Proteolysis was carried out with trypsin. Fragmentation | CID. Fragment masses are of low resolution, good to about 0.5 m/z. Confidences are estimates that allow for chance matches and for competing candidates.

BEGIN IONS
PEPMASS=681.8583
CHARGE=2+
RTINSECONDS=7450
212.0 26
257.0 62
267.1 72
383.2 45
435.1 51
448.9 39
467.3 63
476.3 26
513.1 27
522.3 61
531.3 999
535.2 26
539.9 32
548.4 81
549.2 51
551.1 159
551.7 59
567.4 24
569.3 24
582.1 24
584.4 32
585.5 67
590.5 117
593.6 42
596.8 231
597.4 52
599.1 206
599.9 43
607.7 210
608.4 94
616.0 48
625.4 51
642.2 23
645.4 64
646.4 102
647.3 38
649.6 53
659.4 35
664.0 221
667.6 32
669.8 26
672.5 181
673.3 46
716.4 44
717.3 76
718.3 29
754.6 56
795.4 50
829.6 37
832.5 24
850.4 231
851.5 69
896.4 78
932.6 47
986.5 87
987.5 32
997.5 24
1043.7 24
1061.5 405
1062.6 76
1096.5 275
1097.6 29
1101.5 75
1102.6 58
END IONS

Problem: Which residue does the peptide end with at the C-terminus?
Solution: Residue: phenylalanine (F).

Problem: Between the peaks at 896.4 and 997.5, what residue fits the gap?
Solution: The spacing of 101.1 matches threonine (T), whose residue mass is 101.0.

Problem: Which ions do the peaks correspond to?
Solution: y2 = 267.1; y4 = 467.3; y10++ = 531.3; y11++ = 596.8; y6 = 625.4; y8 = 850.4; y8 13C = 851.5; b9 = 896.4; b10 = 997.5; y10 = 1061.5; y10 13C = 1062.6; b11 = 1096.5; b11 13C = 1097.6

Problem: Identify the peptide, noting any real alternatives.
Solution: GLMPNPKTGTVTF
Conf.: 0.99

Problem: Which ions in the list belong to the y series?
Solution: y2, y4, y6, y8, y10 and y11.